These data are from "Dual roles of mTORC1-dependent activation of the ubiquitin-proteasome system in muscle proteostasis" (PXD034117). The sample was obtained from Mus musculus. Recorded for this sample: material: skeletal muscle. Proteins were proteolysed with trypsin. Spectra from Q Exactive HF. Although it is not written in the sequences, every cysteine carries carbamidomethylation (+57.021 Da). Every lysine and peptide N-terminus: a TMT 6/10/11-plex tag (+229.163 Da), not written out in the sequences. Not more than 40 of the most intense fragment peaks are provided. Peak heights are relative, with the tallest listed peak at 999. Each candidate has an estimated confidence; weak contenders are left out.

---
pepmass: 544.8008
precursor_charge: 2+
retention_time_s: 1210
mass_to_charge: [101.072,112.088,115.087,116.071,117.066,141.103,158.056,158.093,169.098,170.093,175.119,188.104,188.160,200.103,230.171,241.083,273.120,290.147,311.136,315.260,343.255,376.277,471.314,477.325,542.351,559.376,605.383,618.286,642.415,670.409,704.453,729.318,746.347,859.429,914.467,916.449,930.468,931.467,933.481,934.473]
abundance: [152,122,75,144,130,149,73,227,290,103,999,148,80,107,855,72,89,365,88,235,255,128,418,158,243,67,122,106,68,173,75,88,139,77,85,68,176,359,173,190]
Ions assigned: imm(Q) at 101.07; imm(R-NH3) at 112.09; y1-NH3 at 158.09; y1 at 175.12; internal QA at 200.10; tag ion at 230.17; y2-NH3 at 273.12; y2 at 290.15; a1 at 315.26; b1 at 343.26; b2 at 471.31; b3 at 542.35; y5 at 618.29; a4 at 642.42; b4 at 670.41; y6-NH3 at 729.32; y6 at 746.35
Peptide call: IQAQEDR [firm]
Chemical formula: C42[13C]4H78N13[15N]O16
Mass error: +4.2 ppm
Intensity explained: 61%
Measured neutral mass: 1087.587 Da
Order taken from the database: none